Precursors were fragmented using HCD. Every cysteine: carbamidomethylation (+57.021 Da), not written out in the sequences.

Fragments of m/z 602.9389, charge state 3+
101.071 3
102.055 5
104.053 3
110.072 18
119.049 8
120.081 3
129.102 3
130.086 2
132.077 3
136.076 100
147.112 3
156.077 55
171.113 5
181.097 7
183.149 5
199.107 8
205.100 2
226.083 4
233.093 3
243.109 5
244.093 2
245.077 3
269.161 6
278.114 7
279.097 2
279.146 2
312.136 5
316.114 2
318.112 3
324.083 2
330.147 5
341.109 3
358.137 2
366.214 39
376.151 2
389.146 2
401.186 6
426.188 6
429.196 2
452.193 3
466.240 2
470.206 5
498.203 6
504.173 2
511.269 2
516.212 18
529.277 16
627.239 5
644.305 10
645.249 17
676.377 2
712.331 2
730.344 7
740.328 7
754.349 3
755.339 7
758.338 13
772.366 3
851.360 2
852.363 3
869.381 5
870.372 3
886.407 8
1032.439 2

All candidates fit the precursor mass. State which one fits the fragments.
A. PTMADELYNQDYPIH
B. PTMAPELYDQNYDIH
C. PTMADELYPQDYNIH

Answer: A

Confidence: very strong
Marked peaks: immonium Q 101.07, immonium E 102.06, immonium M 104.05, immonium H 110.07, immonium Y 136.08, y1 156.08, a2 171.11, b2-H2O 181.10, b2 199.11, NQ internal 243.11, QD internal 244.09, DE internal 245.08, y2 269.16, YN internal 278.11, DY internal 279.10, b3-H2O 312.14, ADE internal 316.11, MAD internal 318.11, b3 330.15, NQD internal 358.14, y3 366.21, DYP internal 376.15, b4 401.19, ADEL internal 429.20, b5-H2O 498.20, y4-H2O 511.27, b5 516.21, y4 529.28, b6-H2O 627.24, y5 644.31, b6 645.25, a7 730.34, b7-H2O 740.33, y6-H2O 754.35, y6-NH3 755.34, b7 758.34, y6 772.37, y7-NH3 869.38, y7 886.41, y8-NH3 1032.44